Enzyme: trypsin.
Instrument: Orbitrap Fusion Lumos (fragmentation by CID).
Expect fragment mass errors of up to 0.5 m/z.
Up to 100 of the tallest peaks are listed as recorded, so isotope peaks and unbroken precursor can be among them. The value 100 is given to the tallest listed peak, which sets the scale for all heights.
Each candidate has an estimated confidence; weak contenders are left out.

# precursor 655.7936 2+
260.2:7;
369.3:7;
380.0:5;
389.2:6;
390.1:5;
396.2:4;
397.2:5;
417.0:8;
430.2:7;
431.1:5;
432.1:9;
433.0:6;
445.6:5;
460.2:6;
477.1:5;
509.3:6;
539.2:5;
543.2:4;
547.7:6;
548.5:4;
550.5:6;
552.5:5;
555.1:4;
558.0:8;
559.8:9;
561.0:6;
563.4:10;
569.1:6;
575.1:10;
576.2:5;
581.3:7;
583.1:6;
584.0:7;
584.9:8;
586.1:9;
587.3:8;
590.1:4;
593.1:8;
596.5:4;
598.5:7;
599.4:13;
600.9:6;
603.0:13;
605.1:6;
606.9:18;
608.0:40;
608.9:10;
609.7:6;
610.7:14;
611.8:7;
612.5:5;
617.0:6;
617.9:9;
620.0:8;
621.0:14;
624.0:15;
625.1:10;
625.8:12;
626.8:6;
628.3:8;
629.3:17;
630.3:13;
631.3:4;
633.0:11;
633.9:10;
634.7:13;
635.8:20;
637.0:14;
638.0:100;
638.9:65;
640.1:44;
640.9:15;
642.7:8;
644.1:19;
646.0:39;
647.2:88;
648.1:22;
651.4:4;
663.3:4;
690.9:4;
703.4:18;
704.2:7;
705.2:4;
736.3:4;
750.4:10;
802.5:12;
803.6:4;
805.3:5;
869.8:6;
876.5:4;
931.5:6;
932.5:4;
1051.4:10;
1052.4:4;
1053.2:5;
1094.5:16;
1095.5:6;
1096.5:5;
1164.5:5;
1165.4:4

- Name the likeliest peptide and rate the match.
  1) SEM[Dioxidation]EVQDAELK: strong, 90%

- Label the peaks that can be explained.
  260.2 (y2); 380.0 (b3); 389.2 (y3); 460.2 (y4); 509.3 (b4); 575.1 (y5); 590.1 (b5-H2O); 608.0 (b5); 608.9 (b5 M+1); 703.4 (y6); 704.2 (y6 M+1); 736.3 (b6); 802.5 (y7); 803.6 (y7 M+1); 931.5 (y8); 932.5 (y8 M+1); 1051.4 (b9); 1052.4 (b9 M+1); 1094.5 (y9); 1095.5 (y9 M+1); 1164.5 (b10); 1165.4 (b10 M+1)

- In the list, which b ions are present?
  b3, b4, b5, b6, b9 and b10.

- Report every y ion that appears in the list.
  y2, y3, y4, y5, y6, y7, y8 and y9.

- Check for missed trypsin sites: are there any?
  No missed cleavages.